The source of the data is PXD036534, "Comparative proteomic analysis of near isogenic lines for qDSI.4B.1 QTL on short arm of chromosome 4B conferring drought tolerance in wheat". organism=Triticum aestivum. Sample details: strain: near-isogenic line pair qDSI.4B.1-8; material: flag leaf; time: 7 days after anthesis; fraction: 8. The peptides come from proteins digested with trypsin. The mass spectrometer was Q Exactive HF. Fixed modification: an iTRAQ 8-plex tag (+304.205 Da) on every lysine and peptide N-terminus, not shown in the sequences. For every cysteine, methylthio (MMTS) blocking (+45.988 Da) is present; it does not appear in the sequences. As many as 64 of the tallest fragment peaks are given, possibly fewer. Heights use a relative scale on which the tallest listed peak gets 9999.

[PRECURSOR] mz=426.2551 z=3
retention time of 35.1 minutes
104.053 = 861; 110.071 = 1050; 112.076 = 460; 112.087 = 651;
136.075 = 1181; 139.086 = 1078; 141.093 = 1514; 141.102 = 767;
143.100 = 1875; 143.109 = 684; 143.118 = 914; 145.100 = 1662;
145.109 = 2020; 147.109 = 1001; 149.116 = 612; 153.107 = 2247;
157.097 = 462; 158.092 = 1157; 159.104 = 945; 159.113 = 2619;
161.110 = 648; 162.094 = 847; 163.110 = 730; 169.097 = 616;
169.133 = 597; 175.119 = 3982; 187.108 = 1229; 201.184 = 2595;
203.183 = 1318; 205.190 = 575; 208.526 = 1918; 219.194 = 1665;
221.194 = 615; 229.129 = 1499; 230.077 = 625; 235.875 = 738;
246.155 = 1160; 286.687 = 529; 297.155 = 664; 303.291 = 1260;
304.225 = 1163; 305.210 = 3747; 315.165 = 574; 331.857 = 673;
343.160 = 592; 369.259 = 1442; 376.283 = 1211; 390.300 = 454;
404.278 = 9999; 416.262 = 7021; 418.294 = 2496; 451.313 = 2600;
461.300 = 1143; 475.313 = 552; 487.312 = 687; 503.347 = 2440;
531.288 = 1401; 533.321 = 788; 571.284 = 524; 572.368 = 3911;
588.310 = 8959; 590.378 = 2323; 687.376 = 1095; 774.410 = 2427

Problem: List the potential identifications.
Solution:
1) VVSVGDGIAR (99%)

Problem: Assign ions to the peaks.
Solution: {"404.278": "b1", "588.310": "y6", "416.262": "y4", "175.119": "y1", "572.368": "b3-18", "305.210": "intact tag", "159.113": "internal VS-28", "503.347": "b2", "774.410": "y8", "590.378": "b3", "229.129": "y2-17", "531.288": "y5", "187.108": "internal VS", "376.283": "a1", "246.155": "y2", "158.092": "y1-17", "687.376": "y7", "112.087": "Imm-R-17", "230.077": "internal GDG", "169.097": "internal VS-18", "343.160": "internal GDGI", "571.284": "y6-17", "157.097": "internal VG"}

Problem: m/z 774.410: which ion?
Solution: The peak at m/z 774.410 is the ion y8, which here means the last 8 residues (SVGDGIAR), charge 1+.